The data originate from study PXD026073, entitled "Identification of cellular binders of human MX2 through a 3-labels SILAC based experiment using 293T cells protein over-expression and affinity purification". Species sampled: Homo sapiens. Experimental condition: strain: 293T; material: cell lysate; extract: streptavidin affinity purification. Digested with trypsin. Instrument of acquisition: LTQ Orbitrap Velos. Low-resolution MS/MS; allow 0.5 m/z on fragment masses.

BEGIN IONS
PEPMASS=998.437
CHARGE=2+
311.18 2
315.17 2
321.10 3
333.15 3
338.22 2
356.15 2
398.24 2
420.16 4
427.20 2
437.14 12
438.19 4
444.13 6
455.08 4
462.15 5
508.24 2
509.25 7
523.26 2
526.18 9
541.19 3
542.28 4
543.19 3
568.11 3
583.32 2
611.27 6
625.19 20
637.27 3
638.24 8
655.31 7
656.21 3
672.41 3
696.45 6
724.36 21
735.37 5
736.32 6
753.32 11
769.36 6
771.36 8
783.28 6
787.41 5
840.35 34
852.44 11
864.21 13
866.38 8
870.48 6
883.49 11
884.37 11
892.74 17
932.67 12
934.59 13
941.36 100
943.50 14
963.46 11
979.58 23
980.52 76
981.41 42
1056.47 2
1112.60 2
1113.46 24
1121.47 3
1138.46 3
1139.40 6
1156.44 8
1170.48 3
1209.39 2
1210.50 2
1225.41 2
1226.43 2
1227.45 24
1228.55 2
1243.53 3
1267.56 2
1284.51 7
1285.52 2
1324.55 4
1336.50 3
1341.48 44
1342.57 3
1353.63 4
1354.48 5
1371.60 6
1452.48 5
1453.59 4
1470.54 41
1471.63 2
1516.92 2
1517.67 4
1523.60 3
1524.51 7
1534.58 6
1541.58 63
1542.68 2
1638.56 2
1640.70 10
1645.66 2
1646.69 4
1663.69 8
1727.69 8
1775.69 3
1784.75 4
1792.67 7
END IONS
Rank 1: NPGSVAENNLC(+57.02)SQYEEK(+57.02) [40%]; or NPGSVAENNLC(+57.02)SQYEE(+57.02)K [35%]
Measured neutral mass: 1994.859 Da
Interpreted peaks, assuming the first: 333.15 [y2 +EK(+57.02)]; 462.15 [y3 +E]; 625.19 [y4 +Y]; 753.32 [y5 +Q]; 840.35 [y6 +S]; 1113.46 [y8 +LC(+57.02)]; 1227.45 [y9 +N]; 1341.48 [y10 +N]; 1470.54 [y11 +E]; 1541.58 [y12 +A]; 771.36 [y12^2+]; 1640.70 [y13 +V]; 1727.69 [y14 +S]; 864.21 [y14^2+]; 1784.75 [y15 +G]; 892.74 [y15^2+]; 941.36 [y16^2+ +P]; 356.15 [b4]; 455.08 [b5 +V]; 526.18 [b6 +A]; 655.31 [b7 +E]; 769.36 [b8 +N]; 1156.44 [b11 +NLC(+57.02)]; 1243.53 [b12 +S]; 1371.60 [b13 +Q]; 1534.58 [b14 +Y]; 1663.69 [b15 +E]; 1792.67 [b16 +E]; 315.17 [y2-H2O]; 444.13 [y3-H2O]; 1324.55 [y10-NH3]; 1452.48 [y11-H2O]; 1523.60 [y12-H2O]; 1524.51 [y12-NH3]; 338.22 [b4-H2O]; 437.14 [b5-H2O]; 508.24 [b6-H2O]; 509.25 [b6-NH3]; 637.27 [b7-H2O]; 638.24 [b7-NH3]; 866.38 [b9-NH3]; 1138.46 [b11-H2O]; 1139.40 [b11-NH3]; 1225.41 [b12-H2O]; 1353.63 [b13-H2O]; 1354.48 [b13-NH3]; 1517.67 [b14-NH3]; 1645.66 [b15-H2O]; 1646.69 [b15-NH3]; 1775.69 [b16-NH3]; 427.20 [a5]; 656.21 [b7 isotope]; 1228.55 [y9 isotope]; 1342.57 [y10 isotope]; 1471.63 [y11 isotope]; 1542.68 [y12 isotope]